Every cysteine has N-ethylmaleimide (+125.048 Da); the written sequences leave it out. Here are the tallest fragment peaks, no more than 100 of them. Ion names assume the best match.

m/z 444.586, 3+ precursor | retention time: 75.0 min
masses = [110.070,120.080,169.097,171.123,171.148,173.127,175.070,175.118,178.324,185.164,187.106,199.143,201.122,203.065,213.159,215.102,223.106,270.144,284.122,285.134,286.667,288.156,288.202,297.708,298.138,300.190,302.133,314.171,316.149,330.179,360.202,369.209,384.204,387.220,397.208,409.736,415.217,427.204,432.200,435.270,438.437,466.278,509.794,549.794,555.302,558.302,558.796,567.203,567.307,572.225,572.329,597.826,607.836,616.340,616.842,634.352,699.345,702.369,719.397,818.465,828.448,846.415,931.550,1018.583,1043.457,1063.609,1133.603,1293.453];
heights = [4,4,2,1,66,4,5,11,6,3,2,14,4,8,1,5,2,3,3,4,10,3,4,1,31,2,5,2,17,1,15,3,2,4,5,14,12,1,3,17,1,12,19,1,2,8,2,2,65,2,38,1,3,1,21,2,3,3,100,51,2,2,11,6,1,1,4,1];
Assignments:
| m/z | ion |
|---|---|
| 175.118 | y1 +R |
| 288.202 | y2 +I |
| 435.270 | y3 +F |
| 572.329 | y4 +H |
| 286.667 | y4(2+) |
| 719.397 | y5 +F |
| 360.202 | y5(2+) |
| 818.465 | y6 +V |
| 409.736 | y6(2+) |
| 931.550 | y7 +L |
| 466.278 | y7(2+) |
| 1018.583 | y8 +S |
| 509.794 | y8(2+) |
| 1133.603 | y9 +D |
| 567.307 | y9(2+) |
| 616.842 | y10(2+) +V |
| 199.143 | b2 +VV |
| 314.171 | b3 +D |
| 555.302 | y4-NH3 |
| 702.369 | y5-NH3 |
| 558.302 | y9-H2O(2+) |
| 558.796 | y9-NH3(2+) |
| 607.836 | y10-H2O(2+) |
| 171.148 | a2 |
| 173.127 | internal SL-CO |
| 175.070 | internal DS-CO |
| 185.164 | internal LV-CO |
| 187.106 | internal VD-CO |
| 201.122 | internal SL |
| 203.065 | internal DS |
| 213.159 | internal LV |
| 215.102 | internal VD |
| 284.122 | internal VDS-H2O |
| 285.134 | internal FH |
| 298.138 | internal DSL-H2O |
| 300.190 | internal SLV |
| 302.133 | internal VDS |
| 316.149 | internal DSL |
| 384.204 | internal VFH |
| 415.217 | internal VDSL |
| 432.200 | internal FHF |
| 110.070 | immonium H |
| 120.080 | immonium F |
Shortlist:
1. VVDSLVFHFIR (99%)
PTMs: none; Molecular formula: C64H98N16O15; Theoretical neutral mass: 1330.7398 Da; Share of listed intensity explained: 92%; Order taken from the database: none

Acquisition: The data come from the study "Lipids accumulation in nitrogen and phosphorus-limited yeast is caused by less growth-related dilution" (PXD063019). The study covers Yarrowia lipolytica and Rhodotorula toruloides. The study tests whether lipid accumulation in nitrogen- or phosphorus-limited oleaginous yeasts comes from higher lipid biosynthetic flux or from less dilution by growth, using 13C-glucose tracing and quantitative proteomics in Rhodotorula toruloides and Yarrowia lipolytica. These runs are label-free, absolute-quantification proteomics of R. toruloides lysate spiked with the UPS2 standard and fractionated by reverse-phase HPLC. Protein digestion was performed with trypsin. Ion dissociation was performed by HCD.